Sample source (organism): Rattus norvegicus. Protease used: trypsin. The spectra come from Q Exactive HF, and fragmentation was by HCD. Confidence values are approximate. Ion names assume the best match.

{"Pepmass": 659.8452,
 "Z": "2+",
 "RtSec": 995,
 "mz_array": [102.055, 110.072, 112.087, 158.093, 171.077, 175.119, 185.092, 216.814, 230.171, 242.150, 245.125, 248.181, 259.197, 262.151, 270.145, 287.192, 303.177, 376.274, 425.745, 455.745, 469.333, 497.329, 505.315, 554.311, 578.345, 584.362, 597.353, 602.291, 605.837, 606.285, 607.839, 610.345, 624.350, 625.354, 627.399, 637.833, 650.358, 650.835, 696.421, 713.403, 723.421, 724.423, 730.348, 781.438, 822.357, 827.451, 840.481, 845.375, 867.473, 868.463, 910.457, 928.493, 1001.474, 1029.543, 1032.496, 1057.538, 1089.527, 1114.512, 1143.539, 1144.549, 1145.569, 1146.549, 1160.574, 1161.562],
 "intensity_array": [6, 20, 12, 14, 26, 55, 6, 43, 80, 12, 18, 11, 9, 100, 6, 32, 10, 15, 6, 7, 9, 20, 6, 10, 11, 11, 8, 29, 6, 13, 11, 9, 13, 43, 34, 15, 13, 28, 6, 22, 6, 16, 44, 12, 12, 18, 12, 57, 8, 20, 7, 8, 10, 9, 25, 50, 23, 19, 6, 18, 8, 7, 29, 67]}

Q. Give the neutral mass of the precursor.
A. 1317.676 Da; that is (m/z − 1.00728) times 2.

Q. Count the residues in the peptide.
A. The peptide is 10 residues long.

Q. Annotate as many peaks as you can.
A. 102.055: imm E; 112.087: imm R-NH3; 158.093: y1-NH3; 175.119: y1; 230.171: intact tag; 245.125: y2-NH3; 259.197: a1; 262.151: y2; 287.192: b1; 469.333: a3; 497.329: b3; 584.362: b4; 606.285: y5; 650.835: p-H2O++; 713.403: b5; 822.357: y7; 827.451: b6; 928.493: b7; 1029.543: a8; 1032.496: y9; 1057.538: b8

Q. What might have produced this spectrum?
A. [TMT6plex]-GPLSENTESR
Chance of being right: 99%